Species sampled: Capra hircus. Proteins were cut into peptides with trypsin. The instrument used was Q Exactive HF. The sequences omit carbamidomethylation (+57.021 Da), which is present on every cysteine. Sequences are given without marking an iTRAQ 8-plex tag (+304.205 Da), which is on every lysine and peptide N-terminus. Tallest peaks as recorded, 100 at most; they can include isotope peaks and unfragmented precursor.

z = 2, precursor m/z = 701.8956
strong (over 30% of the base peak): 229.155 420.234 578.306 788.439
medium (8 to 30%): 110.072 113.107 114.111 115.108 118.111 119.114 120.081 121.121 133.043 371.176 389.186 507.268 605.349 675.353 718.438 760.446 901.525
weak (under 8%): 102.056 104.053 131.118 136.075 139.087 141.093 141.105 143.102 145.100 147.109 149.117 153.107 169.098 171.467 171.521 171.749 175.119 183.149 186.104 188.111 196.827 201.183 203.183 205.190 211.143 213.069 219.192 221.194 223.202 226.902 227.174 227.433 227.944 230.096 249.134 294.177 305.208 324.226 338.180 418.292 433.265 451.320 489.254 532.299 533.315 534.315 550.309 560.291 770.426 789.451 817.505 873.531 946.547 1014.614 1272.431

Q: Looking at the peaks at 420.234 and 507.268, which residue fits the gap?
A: The match is serine (S): gap 87.034, residue mass 87.032.

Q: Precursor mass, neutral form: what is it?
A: Using (m/z − 1.00728) × 2, the mass is 1401.777 Da.

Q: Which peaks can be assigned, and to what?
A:
mz,ion
229.16,y2 +PL
389.19,y3 +C
420.23,b1 +N(deam)
507.27,b2 +S
578.31,b3 +A
675.35,b4 +P
788.44,b5 +L
901.53,b6 +I
1014.61,b7 +L
211.14,y2-H2O
489.25,b2-H2O
560.29,b3-H2O
770.43,b5-H2O
550.31,a3
760.45,a5
873.53,a6
169.10,int(AP)
227.17,int(LI)
324.23,int(PLI)
133.04,C(cam) immonium
305.21,intact tag
113.11,reporter
114.11,reporter
115.11,reporter
118.11,reporter
119.11,reporter
121.12,reporter

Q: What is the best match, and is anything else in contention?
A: N(deam)SAPLILCPL [0.99]

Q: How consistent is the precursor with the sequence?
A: m/z calculated: 701.8995. Resulting error: -5.6 ppm.

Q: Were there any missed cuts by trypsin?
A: No, none.

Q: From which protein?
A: E3 ubiquitin-protein ligase TRIM21 (TRIM21, A0A452FZ00), residues 456 to 465.

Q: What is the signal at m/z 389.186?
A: The ion y3 accounts for m/z 389.186: the last 3 residues (CPL), charge 1+.